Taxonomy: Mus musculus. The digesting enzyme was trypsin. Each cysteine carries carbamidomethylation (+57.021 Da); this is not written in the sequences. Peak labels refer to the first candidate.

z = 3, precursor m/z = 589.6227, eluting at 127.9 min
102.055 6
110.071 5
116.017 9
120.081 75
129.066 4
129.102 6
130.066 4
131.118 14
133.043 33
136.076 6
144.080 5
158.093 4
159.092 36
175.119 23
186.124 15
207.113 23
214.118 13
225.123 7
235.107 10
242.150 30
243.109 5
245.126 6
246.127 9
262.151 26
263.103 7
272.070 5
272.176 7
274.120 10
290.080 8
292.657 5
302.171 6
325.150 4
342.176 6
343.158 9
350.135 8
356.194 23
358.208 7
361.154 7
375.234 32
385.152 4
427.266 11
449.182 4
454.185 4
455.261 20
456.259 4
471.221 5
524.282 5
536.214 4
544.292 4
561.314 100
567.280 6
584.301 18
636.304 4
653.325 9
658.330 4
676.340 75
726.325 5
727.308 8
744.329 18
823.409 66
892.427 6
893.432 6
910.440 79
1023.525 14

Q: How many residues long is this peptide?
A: A total of 14 residues.

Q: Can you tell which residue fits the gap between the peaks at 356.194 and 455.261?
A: That is a gap of 99.067, so it matches valine (V) (residue mass 99.068).

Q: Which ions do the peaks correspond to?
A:
mz,ion
175.119,y1
262.151,y2
375.234,y3
561.314,y4
676.340,y5
823.409,y6
910.440,y7
1023.525,y8
242.150,b2
356.194,b3
455.261,b4
584.301,b5
744.329,b6
158.093,y1-NH3
245.126,y2-NH3
358.208,y3-NH3
544.292,y4-NH3
658.330,y5-H2O
892.427,y7-H2O
225.123,b2-NH3
567.280,b5-NH3
726.325,b6-H2O
727.308,b6-NH3
427.266,a4
186.124,internal NV-CO
207.113,internal SF-CO
214.118,internal NV
235.107,internal SF
243.109,internal QN
246.127,internal CL-CO
263.103,internal FD
272.070,internal EC-H2O
274.120,internal CL
290.080,internal EC
325.150,internal NVE-H2O
342.176,internal QNV
343.158,internal NVE
350.135,internal SFD
361.154,internal CLS
449.182,internal FDW
471.221,internal QNVE
536.214,internal SFDW
102.055,imm. E
120.081,imm. F
133.043,imm. C(cam)
159.092,imm. W
893.432,y7-H2O 13C

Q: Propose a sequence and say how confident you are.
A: LQNVECLSFDWISR
Conf.: confident

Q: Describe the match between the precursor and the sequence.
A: Against the calculated m/z of 589.6225, the error is +0.3 ppm.

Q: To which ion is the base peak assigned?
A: Ion y4 is the peak at m/z 561.314: the last 4 residues (WISR), charge 1+.

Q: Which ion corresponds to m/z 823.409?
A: The m/z 823.409 peak is y6, meaning the last 6 residues (FDWISR), charge 1+.